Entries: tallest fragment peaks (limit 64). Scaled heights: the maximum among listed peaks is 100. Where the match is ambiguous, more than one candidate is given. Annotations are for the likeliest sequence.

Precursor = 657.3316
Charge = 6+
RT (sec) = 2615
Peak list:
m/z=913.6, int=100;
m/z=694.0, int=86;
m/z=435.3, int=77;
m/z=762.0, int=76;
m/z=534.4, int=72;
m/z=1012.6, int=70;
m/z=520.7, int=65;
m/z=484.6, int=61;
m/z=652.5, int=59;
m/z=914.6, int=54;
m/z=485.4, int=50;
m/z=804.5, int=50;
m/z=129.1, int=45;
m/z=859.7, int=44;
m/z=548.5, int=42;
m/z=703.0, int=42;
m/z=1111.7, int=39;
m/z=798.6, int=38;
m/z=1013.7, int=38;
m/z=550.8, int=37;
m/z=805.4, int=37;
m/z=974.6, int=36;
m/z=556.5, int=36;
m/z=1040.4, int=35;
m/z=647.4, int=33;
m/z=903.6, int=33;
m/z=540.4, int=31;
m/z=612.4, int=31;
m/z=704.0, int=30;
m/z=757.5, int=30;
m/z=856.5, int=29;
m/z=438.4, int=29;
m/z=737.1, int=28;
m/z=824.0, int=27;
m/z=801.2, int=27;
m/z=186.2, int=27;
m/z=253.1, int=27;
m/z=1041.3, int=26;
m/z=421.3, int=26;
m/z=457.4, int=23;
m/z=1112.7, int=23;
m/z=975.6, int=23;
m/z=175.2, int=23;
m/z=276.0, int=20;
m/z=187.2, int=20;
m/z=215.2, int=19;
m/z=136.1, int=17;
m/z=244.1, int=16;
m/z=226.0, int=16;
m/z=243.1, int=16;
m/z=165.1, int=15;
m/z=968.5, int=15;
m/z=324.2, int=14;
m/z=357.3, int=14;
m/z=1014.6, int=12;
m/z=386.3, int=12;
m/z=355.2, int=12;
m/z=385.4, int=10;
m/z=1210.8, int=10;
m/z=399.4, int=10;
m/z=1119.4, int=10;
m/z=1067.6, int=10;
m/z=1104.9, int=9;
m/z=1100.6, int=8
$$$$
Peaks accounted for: y(2)+ +PK at 244.1 | y(4)+ +PP at 438.4 | y(6)+ +YR at 757.5 | y(7)+ +V at 856.5 | y(8)+ +G at 913.6 | y(8)++ at 457.4 | y(9)+ +V at 1012.6 | y(10)+ +V at 1111.7 | y(10)++ at 556.5 | y(11)+ +V at 1210.8 | y(18)++ at 1040.4 | y(18)+++ at 694.0 | y(19)++ +E at 1104.9 | y(19)+++ at 737.1 | y(25)+++ at 974.6 | b(2)+ +M(ox)Q at 276.0 | b(5)+ +QEN at 647.4 | b(11)++ at 703.0 | y(1)-H2O+ at 129.1 | y(4)-NH3+ at 421.3 | b(3)-H2O+ at 386.3 | y(3)-NH3+ or b(5)++ at 324.2 | immonium Y at 136.1 | y(8)+ M+1 at 914.6 | y(9)+ M+1 at 1013.7 | y(10)+ M+1 at 1112.7
Peptide: M(ox)QQENM(ox)KPQEQLTLEPYERDHAVVVGVYRPPPK (high)
Modified residues: oxidation on M1 and oxidation on M6
Chemical formula: C172H272N48O54S2
Cleavages seen: 14 of 32
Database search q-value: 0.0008
Protein's organism: Homo sapiens
Precursor neutral mass: 3937.946 Da

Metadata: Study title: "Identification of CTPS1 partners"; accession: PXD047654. Taxonomy: Homo sapiens. The sample: strain: HEK293T; material: cells; extract: GFP-Trap immunoprecipitate, on-bead tryptic digest. Proteolysis: trypsin. MS instrument: Orbitrap Fusion | fragmentation: HCD. Expect fragment mass errors of up to 0.5 m/z.